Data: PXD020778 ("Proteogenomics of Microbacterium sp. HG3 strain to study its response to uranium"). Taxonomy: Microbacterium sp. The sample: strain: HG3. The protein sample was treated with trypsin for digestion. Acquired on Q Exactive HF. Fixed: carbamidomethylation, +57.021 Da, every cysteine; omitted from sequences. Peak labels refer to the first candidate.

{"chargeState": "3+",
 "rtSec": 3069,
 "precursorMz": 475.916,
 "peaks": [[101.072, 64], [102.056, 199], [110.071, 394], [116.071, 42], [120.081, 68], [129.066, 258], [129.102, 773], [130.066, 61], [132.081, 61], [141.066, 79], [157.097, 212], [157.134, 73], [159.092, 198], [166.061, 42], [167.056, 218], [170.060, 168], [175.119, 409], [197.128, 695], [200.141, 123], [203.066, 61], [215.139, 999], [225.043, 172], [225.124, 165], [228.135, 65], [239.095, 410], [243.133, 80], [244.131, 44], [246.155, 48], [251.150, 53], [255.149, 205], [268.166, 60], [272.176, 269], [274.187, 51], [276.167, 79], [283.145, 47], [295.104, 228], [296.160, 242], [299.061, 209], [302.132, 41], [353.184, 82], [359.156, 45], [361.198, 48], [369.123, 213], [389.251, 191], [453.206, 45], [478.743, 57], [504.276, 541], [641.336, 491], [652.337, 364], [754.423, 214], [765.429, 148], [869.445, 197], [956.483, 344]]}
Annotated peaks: y1 (175.12) | y2 (276.17) | y3 (389.25) | y4 (504.28) | y5 (641.34) | y6 (754.42) | y7 (869.45) | y8 (956.48) | y8++ (478.74) | b2 (243.13) | y4-NH3++ (244.13) | b2-H2O (225.12) | b3-H2O (296.16) | b4-H2O (353.18) | a1 (102.06) | a2 (215.14) | int AG-CO (101.07) | int AG (129.07) | int GV-CO (129.10) | int GV (157.10) | int SD (203.07) | int AGV (228.14) | int LH (251.15) | int VSD (302.13) | int GVSD (359.16) | int SDLH (453.21) | immonium H (110.07)
Likeliest peptide: ELAGVSDLHDLTR [confident]
PTMs: none | Cleavages seen: 9 of 12 | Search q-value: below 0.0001 | Observed mass: 1424.726 Da | Residues the ladder does not order: E1-L2, A3-V5